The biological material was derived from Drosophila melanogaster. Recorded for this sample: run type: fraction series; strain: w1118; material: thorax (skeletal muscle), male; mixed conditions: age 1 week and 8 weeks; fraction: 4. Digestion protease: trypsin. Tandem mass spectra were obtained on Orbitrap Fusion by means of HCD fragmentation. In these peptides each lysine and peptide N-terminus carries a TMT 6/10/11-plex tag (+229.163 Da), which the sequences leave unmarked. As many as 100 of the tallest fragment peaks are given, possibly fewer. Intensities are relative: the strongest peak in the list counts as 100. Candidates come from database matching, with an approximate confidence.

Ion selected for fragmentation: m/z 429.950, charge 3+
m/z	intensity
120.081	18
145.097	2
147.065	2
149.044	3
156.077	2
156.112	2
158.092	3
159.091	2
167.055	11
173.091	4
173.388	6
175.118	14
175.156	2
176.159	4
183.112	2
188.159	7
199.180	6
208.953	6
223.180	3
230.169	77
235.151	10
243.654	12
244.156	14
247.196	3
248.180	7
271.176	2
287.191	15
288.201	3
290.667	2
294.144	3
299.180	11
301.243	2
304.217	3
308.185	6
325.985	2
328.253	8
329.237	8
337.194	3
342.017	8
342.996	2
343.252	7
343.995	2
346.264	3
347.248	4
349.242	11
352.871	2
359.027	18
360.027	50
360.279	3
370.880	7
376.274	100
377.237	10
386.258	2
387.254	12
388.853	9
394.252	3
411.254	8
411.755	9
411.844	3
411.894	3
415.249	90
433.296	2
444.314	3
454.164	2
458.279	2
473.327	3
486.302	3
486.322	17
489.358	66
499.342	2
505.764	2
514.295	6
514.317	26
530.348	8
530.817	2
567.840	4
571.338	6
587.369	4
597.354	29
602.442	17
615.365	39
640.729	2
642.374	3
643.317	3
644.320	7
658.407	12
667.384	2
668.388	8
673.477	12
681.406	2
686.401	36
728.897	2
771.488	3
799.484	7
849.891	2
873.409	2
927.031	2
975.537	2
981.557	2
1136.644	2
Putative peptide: GQVTALIK
Probability: 0.99
Not ruled out: -
Monoisotopic mass: 1286.8328 Da; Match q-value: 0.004; Source protein: Chitinase-like protein Idgf3 (Idgf3, Q8MLZ7); Protein positions: 192-199; Species: Drosophila melanogaster; Observed mass: 1286.828 Da; Residues the ladder does not order: none
Labelled peaks:
376.274	y1
415.249	b2
230.169	cleaved tag
489.358	y2
615.365	b4
686.401	b5
597.354	b4-H2O
514.317	b3
486.322	a3
602.442	y3
287.191	b1
673.477	y4
387.254	a2
658.407	a5
668.388	b5-H2O
799.484	b6
587.369	a4
173.091	internal-TA
771.488	a6
145.097	internal-TA-CO